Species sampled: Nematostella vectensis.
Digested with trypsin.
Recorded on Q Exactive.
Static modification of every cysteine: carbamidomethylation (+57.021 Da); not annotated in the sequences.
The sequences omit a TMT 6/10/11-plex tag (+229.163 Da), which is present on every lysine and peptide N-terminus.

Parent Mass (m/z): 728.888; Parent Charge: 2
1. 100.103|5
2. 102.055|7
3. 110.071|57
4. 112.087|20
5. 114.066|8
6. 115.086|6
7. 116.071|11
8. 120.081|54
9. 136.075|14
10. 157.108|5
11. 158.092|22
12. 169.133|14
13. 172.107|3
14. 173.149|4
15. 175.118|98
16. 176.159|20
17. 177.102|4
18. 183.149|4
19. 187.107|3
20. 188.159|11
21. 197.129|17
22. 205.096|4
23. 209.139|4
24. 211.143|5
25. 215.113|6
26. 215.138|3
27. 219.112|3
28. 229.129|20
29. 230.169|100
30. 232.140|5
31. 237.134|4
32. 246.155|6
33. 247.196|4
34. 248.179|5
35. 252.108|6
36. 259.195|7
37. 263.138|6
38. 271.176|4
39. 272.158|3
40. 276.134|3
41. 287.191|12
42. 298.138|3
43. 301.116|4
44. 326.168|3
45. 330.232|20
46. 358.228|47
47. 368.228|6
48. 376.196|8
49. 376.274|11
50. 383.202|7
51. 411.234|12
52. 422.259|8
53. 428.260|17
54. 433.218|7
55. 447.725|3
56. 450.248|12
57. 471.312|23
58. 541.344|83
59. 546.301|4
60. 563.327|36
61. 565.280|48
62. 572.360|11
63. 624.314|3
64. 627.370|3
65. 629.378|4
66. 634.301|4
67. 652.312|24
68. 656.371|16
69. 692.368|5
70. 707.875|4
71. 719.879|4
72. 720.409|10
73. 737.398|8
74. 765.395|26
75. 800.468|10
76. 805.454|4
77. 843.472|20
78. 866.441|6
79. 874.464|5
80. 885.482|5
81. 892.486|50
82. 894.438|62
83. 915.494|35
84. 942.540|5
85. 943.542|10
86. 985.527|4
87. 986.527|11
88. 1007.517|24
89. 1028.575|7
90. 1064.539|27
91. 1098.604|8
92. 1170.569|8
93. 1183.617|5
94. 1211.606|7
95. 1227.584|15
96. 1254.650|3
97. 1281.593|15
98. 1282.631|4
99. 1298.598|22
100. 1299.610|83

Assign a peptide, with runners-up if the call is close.
GYDSIELGFAR
Estimated probability: 99%
Lower-ranked matches: none close

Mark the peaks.
y1 +R: 175.118
y2 +A: 246.155
y5 +LGF: 563.327
y6 +E: 692.368
y7 +I: 805.454
y8 +S: 892.486
y10 +YD: 1170.569
b1 +G: 287.191
b2 +Y: 450.248
b3 +D: 565.280
b4 +S: 652.312
b5 +I: 765.395
b6 +E: 894.438
b7 +L: 1007.517
b8 +G: 1064.539
b9 +F: 1211.606
y1-H2O: 157.108
y1-NH3: 158.092
y2-NH3: 229.129
y3-NH3: 376.196
y4-NH3: 433.218
y5-NH3: 546.301
b4-H2O: 634.301
a1: 259.195
a2: 422.259
a4: 624.314
a5: 737.398
a6: 866.441
a9: 1183.617
precursor-H2O++: 719.879
internal-GFA: 276.134
imm E: 102.055
imm R-NH3: 112.087
imm F: 120.081
imm Y: 136.075
cleaved tag: 230.169

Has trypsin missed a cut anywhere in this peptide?
There are none.

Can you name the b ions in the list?
b1, b2, b3, b4, b5, b6, b7, b8 and b9.